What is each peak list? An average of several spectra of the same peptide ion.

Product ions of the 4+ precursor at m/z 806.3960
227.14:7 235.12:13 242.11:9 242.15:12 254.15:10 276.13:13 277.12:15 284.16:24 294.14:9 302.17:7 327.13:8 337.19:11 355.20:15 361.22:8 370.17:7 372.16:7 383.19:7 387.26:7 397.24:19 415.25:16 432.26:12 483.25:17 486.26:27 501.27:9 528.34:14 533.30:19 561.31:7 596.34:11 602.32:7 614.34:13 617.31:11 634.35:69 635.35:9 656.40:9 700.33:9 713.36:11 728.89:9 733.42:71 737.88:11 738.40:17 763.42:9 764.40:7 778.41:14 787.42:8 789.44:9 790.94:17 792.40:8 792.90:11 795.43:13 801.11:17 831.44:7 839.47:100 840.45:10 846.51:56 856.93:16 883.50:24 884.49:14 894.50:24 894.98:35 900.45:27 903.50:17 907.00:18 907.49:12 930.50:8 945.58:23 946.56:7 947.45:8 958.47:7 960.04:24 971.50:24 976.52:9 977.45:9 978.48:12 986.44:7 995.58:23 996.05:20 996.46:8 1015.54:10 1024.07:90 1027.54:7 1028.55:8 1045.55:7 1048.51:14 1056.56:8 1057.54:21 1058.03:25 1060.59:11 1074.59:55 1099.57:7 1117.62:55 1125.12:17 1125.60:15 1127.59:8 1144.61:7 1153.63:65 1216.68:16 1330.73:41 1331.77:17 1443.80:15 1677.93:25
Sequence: ELSAEGFN[Deamidated]FIGTGVSGGEEGALKGPSIMPGGQK
P(correct): 90%
Molecular formula: C140H220N36O49S; Calculated mass: 3221.5551 Da; Matched intensity: 14%; Protein: 6-phosphogluconate dehydrogenase, decarboxylating (gnd, P00350); Protein positions: 114-146; Order taken from the database: E1-F9, G11-T12, G13-V14, G16-L22, G24-I27, P29-K33
Marked peaks: y5-NH3^2 (235.12), a3 (302.17), b4-H2O (383.19), y5 (486.26), y6 (617.31), y7-NH3 (713.36), y16-H2O^2 (790.94), y18^2 (856.93), y19^2 (900.45), y10 (971.50), y21^2 (978.48), b9 (996.46), y23-H2O^2 (1048.51), y23^2 (1057.54), y23^2 13C (1058.03), y11 (1099.57)

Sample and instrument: The sample under study is from Escherichia coli. These are HCD spectra.